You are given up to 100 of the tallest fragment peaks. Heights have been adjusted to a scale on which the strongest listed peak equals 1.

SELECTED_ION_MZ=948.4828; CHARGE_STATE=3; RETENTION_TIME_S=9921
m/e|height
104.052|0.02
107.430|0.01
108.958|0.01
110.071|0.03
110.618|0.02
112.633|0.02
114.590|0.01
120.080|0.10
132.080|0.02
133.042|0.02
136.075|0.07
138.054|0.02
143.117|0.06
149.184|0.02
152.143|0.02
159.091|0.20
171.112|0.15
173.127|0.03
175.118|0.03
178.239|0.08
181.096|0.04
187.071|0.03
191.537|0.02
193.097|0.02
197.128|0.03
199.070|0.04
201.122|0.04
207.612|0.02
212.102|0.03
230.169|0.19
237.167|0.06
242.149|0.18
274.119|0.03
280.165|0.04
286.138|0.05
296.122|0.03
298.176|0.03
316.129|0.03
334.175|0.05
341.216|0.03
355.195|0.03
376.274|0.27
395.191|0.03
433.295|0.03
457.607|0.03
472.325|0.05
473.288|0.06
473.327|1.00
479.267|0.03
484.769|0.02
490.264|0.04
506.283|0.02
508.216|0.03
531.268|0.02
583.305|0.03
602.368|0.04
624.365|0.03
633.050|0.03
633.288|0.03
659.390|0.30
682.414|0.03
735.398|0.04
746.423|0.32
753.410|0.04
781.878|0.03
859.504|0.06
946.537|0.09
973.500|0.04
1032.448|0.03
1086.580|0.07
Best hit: GIAVDPTVGYLFFSDWESLSGEPK[TMT6plex] [99%]
Molecular formula: C130[13C]4H196N27[15N]O40 | Calculated monoisotopic mass: 2842.4268 Da | Error: -0.1 ppm | From protein: EGF-like domain-containing protein (LRP2, A0ABI8A380) | Observed mass: 2842.427 Da | Order not fixed by the main ion series: G1-I2, D5-V8, G9-Y10, F12-E17
Assignments: imm. F 120.080 | imm. Y 136.075 | a2 143.117 | imm. W 159.091 | b2 171.112 | internal TV-CO 173.127 | internal GE 187.071 | internal TV 201.122 | intact tag 230.169 | y2²⁺ 237.167 | b3 242.149 | internal PTV-H2O 280.165 | internal AVD 286.138 | internal PTV 298.176 | internal WE 316.129 | internal GYL 334.175 | b4 341.216 | internal PTVG 355.195 | y1 376.274 | y2 473.327 | y3 602.368 | y4 659.390 | b8-H2O 735.398 | y5 746.423 | b8 753.410 | y6 859.504 | y7 946.537 | b10 973.500 | b11 1086.580

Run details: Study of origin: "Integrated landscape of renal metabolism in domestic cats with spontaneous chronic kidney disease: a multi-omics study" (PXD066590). Taxon: Felis catus. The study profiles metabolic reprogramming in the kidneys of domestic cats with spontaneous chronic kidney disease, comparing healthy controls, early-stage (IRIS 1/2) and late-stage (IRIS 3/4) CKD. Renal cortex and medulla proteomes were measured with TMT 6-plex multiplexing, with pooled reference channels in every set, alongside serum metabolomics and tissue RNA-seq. Sample details: material: kidney cortex. The digest was prepared with trypsin. Instrument: Orbitrap Fusion Lumos.